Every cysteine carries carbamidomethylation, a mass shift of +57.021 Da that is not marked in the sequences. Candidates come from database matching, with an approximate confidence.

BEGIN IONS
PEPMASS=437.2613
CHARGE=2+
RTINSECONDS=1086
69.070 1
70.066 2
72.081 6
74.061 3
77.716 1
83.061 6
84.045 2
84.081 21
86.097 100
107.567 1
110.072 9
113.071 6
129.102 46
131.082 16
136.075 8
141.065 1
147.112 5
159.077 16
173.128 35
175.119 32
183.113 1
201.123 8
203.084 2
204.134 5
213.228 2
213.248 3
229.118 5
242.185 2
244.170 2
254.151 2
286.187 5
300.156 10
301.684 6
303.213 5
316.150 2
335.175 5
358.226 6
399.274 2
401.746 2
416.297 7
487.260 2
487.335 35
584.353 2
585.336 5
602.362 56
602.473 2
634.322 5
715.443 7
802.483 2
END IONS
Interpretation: ASIDALKR [weak] or ASLDALKR [weak]
Matched peaks for the first candidate:
Imm-K-NH3: 84.08
Imm-L/I: 86.10
a2: 131.08
b2-H2O: 141.07
b2: 159.08
internal SI-CO: 173.13
y1: 175.12
internal SI-H2O: 183.11
internal SI: 201.12
internal ID: 229.12
internal LK: 242.19
y4++: 244.17
b3-H2O: 254.15
y2-NH3: 286.19
internal IDA: 300.16
y5++: 301.68
y2: 303.21
internal SID: 316.15
y6++: 358.23
y3-NH3: 399.27
y7++: 401.75
y3: 416.30
y4: 487.34
y5-H2O: 584.35
y5-NH3: 585.34
y5: 602.36
y6: 715.44
y7: 802.48

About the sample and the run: The sample comes from Hyphomicrobium sp. MC8b. Sample conditions: strain: MC8b; material: cells; medium: mineral minimal medium; time: exponential phase; genome: PRJEB40967. Protease: trypsin. Instrument | Q Exactive HF.